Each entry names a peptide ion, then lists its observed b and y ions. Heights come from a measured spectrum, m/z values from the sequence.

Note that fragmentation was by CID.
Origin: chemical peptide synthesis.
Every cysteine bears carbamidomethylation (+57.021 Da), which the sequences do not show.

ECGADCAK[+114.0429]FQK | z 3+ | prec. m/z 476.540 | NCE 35
147.11 (2.00) (y1)
275.17 (1.00) (y2)
332.69 (11.00) (y4^2)
368.21 (4.00) (y5^2)
422.24 (10.00) (y3)
448.23 (7.00) (y6^2)
505.74 (28.00) (y7^2)
533.17 (1.00) (b5)
541.26 (9.00) (y8^2)
569.77 (100.00) (y9^2)
641.25 (2.00) (b10^2)
664.38 (2.00) (y4)

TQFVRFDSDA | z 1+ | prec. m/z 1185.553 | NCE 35
377.18 (1.00) (b3)
632.35 (4.00) (b5)
779.42 (1.00) (b6)
894.45 (60.99) (b7)
956.45 (1.00) (y8)
981.48 (3.00) (b8)
1096.51 (100.00) (b9)

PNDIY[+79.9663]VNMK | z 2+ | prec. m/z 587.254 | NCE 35
212.10 (20.00) (b2)
246.14 (2.00) (y4^2)
278.15 (7.00) (y2)
327.13 (100.00) (b3)
392.20 (13.00) (y3)
424.19 (5.00) (y6^2)
440.21 (30.00) (b4)
481.71 (5.00) (y7^2)
491.26 (26.00) (y4)
538.73 (32.01) (y8^2)
683.24 (16.00) (b5)
734.29 (95.02) (y5)
782.31 (15.00) (b6)
847.38 (52.98) (y6)
896.35 (14.00) (b7)
962.41 (91.99) (y7)
1027.40 (13.00) (b8)
1076.45 (39.99) (y8)

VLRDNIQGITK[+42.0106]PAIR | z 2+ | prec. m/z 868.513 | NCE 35
288.20 (1.00) (y2)
359.24 (2.00) (y3)
369.26 (18.99) (b3)
420.77 (2.00) (y7^2)
449.28 (3.00) (y8^2)
456.29 (50.98) (y4)
484.29 (49.00) (b4)
569.85 (3.00) (y10^2)
598.33 (17.00) (b5)
626.40 (26.00) (y5)
626.87 (6.00) (y11^2)
640.87 (11.00) (b11^2)
684.39 (4.00) (y12^2)
689.40 (6.00) (b12^2)
711.41 (23.00) (b6)
724.91 (16.00) (b13^2)
727.45 (41.99) (y6)
762.44 (24.00) (y13^2)
781.46 (5.00) (b14^2)
818.98 (4.00) (y14^2)
839.47 (26.00) (b7)
840.53 (32.01) (y7)
896.49 (8.00) (b8)
897.55 (64.99) (y8)
1009.58 (30.00) (b9)
1025.61 (54.98) (y9)
1110.63 (16.00) (b10)
1138.69 (27.00) (y10)
1252.74 (100.00) (y11)
1280.73 (75.98) (b11)
1367.76 (45.00) (y12)
1377.78 (3.00) (b12)
1448.82 (12.00) (b13)
1561.91 (41.99) (b14)

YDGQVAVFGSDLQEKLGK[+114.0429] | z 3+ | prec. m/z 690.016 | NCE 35
261.16 (25.00) (y1)
279.10 (49.00) (b2)
280.18 (11.00) (y4^2)
318.18 (33.01) (y2)
336.12 (11.00) (b3)
344.70 (3.00) (y5^2)
408.73 (6.00) (y6^2)
431.26 (23.00) (y3)
464.18 (22.00) (b4)
465.27 (17.00) (y7^2)
522.79 (3.00) (y8^2)
559.36 (28.00) (y4)
563.25 (31.01) (b5)
566.30 (11.00) (y9^2)
594.81 (39.99) (y10^2)
634.28 (20.00) (b6)
668.35 (99.02) (y11^2)
717.88 (37.99) (y12^2)
733.35 (37.01) (b7)
753.40 (100.00) (y13^2)
802.94 (60.01) (y14^2)
816.46 (30.00) (y6)
819.39 (4.00) (b15^2)
866.97 (7.00) (y15^2)
875.94 (10.00) (b16^2)
880.42 (15.00) (b8)
904.45 (13.00) (b17^2)
929.54 (10.00) (y7)
937.44 (3.00) (b9)
952.99 (71.00) (y17^2)
1024.47 (1.00) (b10)
1044.57 (4.00) (y8)
1131.60 (2.00) (y9)
1139.50 (11.00) (b11)
1188.62 (8.00) (y10)
1252.58 (3.00) (b12)
1335.69 (3.00) (y11)
1509.69 (1.00) (b14)

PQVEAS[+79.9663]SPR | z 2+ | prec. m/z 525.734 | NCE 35
226.12 (7.00) (b2)
325.19 (3.00) (b3)
359.20 (2.00) (y3)
454.23 (2.00) (b4)
477.21 (100.00) (y8^2)
825.35 (5.00) (y7)

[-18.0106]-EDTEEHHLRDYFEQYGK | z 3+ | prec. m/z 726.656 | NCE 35
204.13 (2.00) (y2)
227.07 (2.00) (b2)
312.65 (2.00) (y5^2)
328.11 (6.00) (b3)
367.20 (18.01) (y3)
386.19 (3.00) (y6^2)
430.66 (2.00) (b7^2)
457.16 (4.00) (b4)
467.72 (2.00) (y7^2)
487.20 (8.00) (b8^2)
495.26 (11.00) (y4)
525.23 (2.00) (y8^2)
565.25 (18.01) (b9^2)
586.20 (4.00) (b5)
603.28 (26.00) (y9^2)
622.77 (58.98) (b10^2)
624.30 (25.00) (y5)
659.82 (79.98) (y10^2)
704.30 (22.00) (b11^2)
728.35 (7.00) (y11^2)
771.37 (18.99) (y6)
777.83 (21.00) (b12^2)
796.88 (100.00) (y12^2)
842.36 (66.99) (b13^2)
860.32 (22.00) (b7)
861.41 (54.00) (y13^2)
906.38 (91.99) (b14^2)
925.93 (6.00) (y14^2)
934.43 (24.00) (y7)
973.40 (20.00) (b8)
976.45 (2.00) (y15^2)
987.92 (30.00) (b15^2)
1016.43 (40.99) (b16^2)
1033.96 (2.00) (y16^2)
1049.46 (14.00) (y8)
1129.50 (3.00) (b9)
1205.56 (1.00) (y9)
1244.53 (5.00) (b10)
1318.64 (1.00) (y10)
1407.59 (2.00) (b11)
1554.66 (1.00) (b12)
1683.70 (1.00) (b13)

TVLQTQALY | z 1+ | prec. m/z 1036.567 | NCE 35
442.27 (2.74) (b4)
494.26 (4.11) (y4)
543.31 (5.48) (b5)
595.31 (6.85) (y5)
671.37 (13.70) (b6)
723.37 (6.85) (y6)
742.41 (45.21) (b7)
836.45 (16.44) (y7)
855.49 (100.00) (b8)

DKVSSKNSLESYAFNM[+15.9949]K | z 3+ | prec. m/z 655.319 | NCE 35
204.60 (1.00) (y3^2)
215.62 (1.00) (b4^2)
244.13 (9.00) (b2)
259.13 (2.00) (b5^2)
294.15 (6.00) (y2)
313.65 (4.00) (y5^2)
343.20 (14.00) (b3)
380.20 (3.00) (b7^2)
395.18 (9.00) (y6^2)
408.19 (30.00) (y3)
423.72 (6.00) (b8^2)
430.23 (18.99) (b4)
438.70 (7.00) (y7^2)
480.26 (24.00) (b9^2)
503.22 (6.00) (y8^2)
517.26 (17.00) (b5)
544.78 (56.98) (b10^2)
555.26 (81.01) (y4)
559.76 (8.00) (y9^2)
588.30 (34.01) (b11^2)
603.28 (15.00) (y10^2)
626.30 (100.00) (y5)
645.36 (16.00) (b6)
660.30 (10.00) (y11^2)
669.83 (18.01) (b12^2)
705.35 (54.98) (b13^2)
724.35 (9.00) (y12^2)
759.40 (16.00) (b7)
767.86 (12.00) (y13^2)
778.88 (24.00) (b14^2)
789.36 (37.99) (y6)
811.38 (25.00) (y14^2)
835.90 (18.01) (b15^2)
846.43 (15.00) (b8)
860.91 (36.01) (y15^2)
876.39 (73.00) (y7)
909.42 (14.00) (b16^2)
924.96 (6.00) (y16^2)
959.52 (10.00) (b9)
1005.43 (33.01) (y8)
1088.56 (7.00) (b10)
1118.52 (3.00) (y9)
1175.59 (2.00) (b11)
1205.55 (1.00) (y10)

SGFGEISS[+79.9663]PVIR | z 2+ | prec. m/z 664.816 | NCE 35
288.20 (13.00) (y2)
292.13 (13.00) (b3)
349.15 (7.00) (b4)
369.68 (2.00) (y6^2)
387.27 (8.00) (y3)
426.22 (4.00) (y7^2)
478.19 (50.00) (b5)
484.32 (64.01) (y4)
490.74 (6.00) (y8^2)
519.26 (18.99) (y9^2)
591.28 (54.00) (b6)
592.79 (46.00) (y10^2)
621.30 (25.00) (y11^2)
651.32 (9.00) (y5)
678.31 (6.00) (b7)
738.35 (100.00) (y6)
845.31 (5.00) (b8)
851.44 (50.98) (y7)
942.36 (2.00) (b9)
980.48 (6.00) (y8)
1037.50 (40.99) (y9)
1041.43 (3.00) (b10)
1154.51 (13.00) (b11)

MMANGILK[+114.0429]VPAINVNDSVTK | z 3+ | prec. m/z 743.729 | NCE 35
263.09 (3.00) (b2)
334.13 (3.00) (b3)
381.70 (1.00) (y7^2)
434.26 (2.00) (y4)
438.72 (2.00) (y8^2)
448.17 (3.00) (b4)
487.25 (4.00) (b8^2)
495.27 (4.00) (y9^2)
505.19 (3.00) (b5)
536.79 (4.00) (b9^2)
549.29 (2.00) (y5)
579.31 (100.00) (y11^2)
585.31 (2.00) (b10^2)
618.27 (10.00) (b6)
620.83 (4.00) (b11^2)
628.85 (16.00) (y12^2)
663.33 (18.99) (y6)
677.37 (6.00) (b12^2)
731.36 (10.00) (b7)
734.39 (10.00) (b13^2)
749.91 (2.00) (y13^2)
762.40 (9.00) (y7)
783.93 (4.00) (b14^2)
806.46 (29.00) (y14^2)
863.00 (9.00) (y15^2)
876.44 (25.00) (y8)
891.51 (8.00) (y16^2)
898.46 (3.00) (b16^2)
941.98 (2.00) (b17^2)
948.53 (6.00) (y17^2)
973.50 (12.00) (b8)
984.05 (41.99) (y18^2)
989.53 (9.00) (y9)
991.51 (5.00) (b18^2)
1042.04 (3.00) (b19^2)
1049.57 (4.00) (y19^2)
1060.56 (4.00) (y10)
1072.56 (28.00) (b9)
1157.62 (52.98) (y11)
1256.68 (3.00) (y12)

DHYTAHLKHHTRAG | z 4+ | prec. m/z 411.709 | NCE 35
253.09 (38.09) (b2)
271.15 (52.39) (y5^2)
339.68 (23.80) (y6^2)
352.87 (23.80) (y9^3)
363.15 (19.04) (b6^2)
404.23 (38.09) (y4)
447.89 (4.76) (b11^3)
460.26 (42.85) (y8^2)
464.58 (100.00) (y12^3)
483.74 (9.52) (b8^2)
499.92 (4.76) (b12^3)
510.27 (4.76) (y13^3)
517.20 (4.76) (b4)
523.60 (9.52) (b13^3)
528.79 (14.28) (y9^2)
541.28 (9.52) (y5)
552.27 (4.76) (b9^2)
564.31 (9.52) (y10^2)
588.24 (9.52) (b5)

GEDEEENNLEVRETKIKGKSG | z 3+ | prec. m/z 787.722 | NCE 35
295.19 (1.06) (y6^2)
302.10 (7.45) (b3)
348.19 (5.32) (y4)
359.23 (1.06) (y7^2)
409.76 (4.26) (y8^2)
431.14 (5.32) (b4)
474.28 (2.13) (y9^2)
476.28 (6.38) (y5)
552.33 (21.27) (y10^2)
560.18 (5.32) (b5)
589.37 (9.58) (y6)
601.86 (32.99) (y11^2)
666.39 (34.05) (y12^2)
689.23 (11.70) (b6)
707.81 (4.26) (b12^2)
717.46 (8.51) (y7)
722.93 (19.16) (y13^2)
772.33 (10.64) (b13^2)
779.95 (20.21) (y14^2)
803.27 (1.06) (b7)
818.51 (5.32) (y8)
822.85 (1.06) (b14^2)
836.97 (58.49) (y15^2)
901.49 (84.05) (y16^2)
943.44 (5.32) (b16^2)
947.55 (6.38) (y9)
966.01 (85.09) (y17^2)
1007.49 (15.96) (b17^2)
1030.40 (43.61) (b9)
1036.00 (3.19) (b18^2)
1088.05 (100.00) (y19^2)
1100.05 (9.58) (b19^2)
1103.65 (1.06) (y10)
1143.56 (1.06) (b20^2)
1159.44 (2.13) (b10)
1202.72 (1.06) (y11)
1258.51 (3.19) (b11)
1543.65 (2.13) (b13)